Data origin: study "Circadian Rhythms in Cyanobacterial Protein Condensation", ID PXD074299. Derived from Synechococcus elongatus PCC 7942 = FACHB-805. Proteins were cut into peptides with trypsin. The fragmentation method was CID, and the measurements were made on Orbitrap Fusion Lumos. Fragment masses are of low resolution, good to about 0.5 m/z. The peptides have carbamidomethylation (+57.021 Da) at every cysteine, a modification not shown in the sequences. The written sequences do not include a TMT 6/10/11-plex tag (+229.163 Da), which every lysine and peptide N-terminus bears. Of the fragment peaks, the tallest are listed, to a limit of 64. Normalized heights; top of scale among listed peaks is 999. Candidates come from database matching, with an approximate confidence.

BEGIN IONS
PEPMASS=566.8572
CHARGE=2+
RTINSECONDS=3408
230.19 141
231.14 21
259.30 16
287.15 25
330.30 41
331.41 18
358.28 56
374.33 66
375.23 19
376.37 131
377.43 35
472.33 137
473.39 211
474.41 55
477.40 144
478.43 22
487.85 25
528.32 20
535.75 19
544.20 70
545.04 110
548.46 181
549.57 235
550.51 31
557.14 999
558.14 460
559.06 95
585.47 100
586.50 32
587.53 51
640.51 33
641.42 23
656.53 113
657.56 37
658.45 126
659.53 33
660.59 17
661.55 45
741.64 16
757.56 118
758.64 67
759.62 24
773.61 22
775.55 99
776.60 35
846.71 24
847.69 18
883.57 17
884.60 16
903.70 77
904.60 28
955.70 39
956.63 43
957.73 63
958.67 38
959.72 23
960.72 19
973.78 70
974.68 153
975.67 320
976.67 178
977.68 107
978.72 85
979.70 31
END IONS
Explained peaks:
| m/z | ion |
|---|---|
| 376.37 | y1 +K |
| 477.40 | y2 +T |
| 548.46 | y3 +A |
| 661.55 | y4 +L |
| 775.55 | y5 +N |
| 846.71 | y6 +A |
| 287.15 | b1 +G |
| 358.28 | b2 +A |
| 472.33 | b3 +N |
| 585.47 | b4 +L |
| 656.53 | b5 +A |
| 757.56 | b6 +T |
| 259.30 | a1 |
| 330.30 | a2 |
| 377.43 | y1 iso1 |
| 478.43 | y2 iso1 |
| 586.50 | b4 iso1 |
| 657.56 | b5 iso1 |
| 758.64 | b6 iso1 |
| 776.60 | y5 iso1 |
Putative IDs:
- GANLATK (99%)
Elemental formula: C44[13C]8H91N11[15N]2O14 | Monoisotopic mass: 1131.7018 Da | Precursor mass error: -1.7 ppm | Matched intensity: 25% | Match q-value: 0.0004 | Precursor neutral mass: 1131.700 Da | Residues the ladder does not order: none